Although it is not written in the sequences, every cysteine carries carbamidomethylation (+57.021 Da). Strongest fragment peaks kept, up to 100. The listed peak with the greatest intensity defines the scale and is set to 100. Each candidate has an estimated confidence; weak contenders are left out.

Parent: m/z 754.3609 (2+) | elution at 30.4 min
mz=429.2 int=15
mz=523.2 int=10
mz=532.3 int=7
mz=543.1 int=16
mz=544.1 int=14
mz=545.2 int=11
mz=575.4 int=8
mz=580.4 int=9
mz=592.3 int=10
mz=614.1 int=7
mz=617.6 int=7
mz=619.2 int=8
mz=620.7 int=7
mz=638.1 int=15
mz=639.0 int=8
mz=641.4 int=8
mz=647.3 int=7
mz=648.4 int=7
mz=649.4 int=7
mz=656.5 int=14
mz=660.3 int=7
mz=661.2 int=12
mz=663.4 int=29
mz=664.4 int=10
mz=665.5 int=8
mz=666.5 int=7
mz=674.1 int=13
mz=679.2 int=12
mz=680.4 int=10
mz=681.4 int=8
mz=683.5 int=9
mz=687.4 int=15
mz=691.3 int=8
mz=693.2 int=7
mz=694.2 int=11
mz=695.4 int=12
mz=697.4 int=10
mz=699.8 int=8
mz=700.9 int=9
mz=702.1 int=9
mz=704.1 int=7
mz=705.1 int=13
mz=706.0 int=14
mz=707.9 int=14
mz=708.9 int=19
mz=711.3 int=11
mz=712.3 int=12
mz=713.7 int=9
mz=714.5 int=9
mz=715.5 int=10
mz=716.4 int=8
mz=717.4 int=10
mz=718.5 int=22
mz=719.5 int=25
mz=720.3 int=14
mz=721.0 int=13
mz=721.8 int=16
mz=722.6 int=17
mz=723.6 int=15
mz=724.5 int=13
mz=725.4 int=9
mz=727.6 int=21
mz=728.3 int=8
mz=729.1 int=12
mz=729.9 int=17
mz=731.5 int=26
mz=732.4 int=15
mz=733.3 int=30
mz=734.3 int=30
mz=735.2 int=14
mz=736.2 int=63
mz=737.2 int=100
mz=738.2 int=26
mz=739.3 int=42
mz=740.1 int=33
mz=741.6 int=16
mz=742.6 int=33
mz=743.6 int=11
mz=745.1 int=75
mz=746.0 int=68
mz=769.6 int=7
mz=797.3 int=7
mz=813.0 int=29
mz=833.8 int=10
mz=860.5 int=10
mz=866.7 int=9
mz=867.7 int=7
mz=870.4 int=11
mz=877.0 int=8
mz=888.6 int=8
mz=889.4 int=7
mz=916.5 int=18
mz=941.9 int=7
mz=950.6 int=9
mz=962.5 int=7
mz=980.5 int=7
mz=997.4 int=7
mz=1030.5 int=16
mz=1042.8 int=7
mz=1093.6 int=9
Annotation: precursor-H2O 2+ at 745.1 | y5 at 739.3 | b8 at 916.5 | b6 at 712.3 | y4 at 592.3 | y9 at 1093.6 | b5 at 641.4 | b7 at 769.6 | y8-H2O at 962.5 | y8 at 980.5
Putative IDs: {"REEILAGFPCCR": "98%"}
Formula: C63H102N20O19S2 | Precursor mass error: +0.1 ppm | Matched intensity: 13% | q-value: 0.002 | Protein: Calcium homeostasis modulator protein 4 (CALHM4, Q5JW98) | Residues: 153-164 | Taxon: Homo sapiens

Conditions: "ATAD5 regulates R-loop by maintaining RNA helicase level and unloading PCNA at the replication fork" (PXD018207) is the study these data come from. Sampled organism(s): Homo sapiens. Conditions of this sample: strain: HEK293T; material: nuclear extract; extract: Strep-Tactin pull-down. Protease for the digest: trypsin. MS instrument: Orbitrap Fusion Lumos | fragmentation: CID. MS2 resolution: low (0.5 m/z tolerance).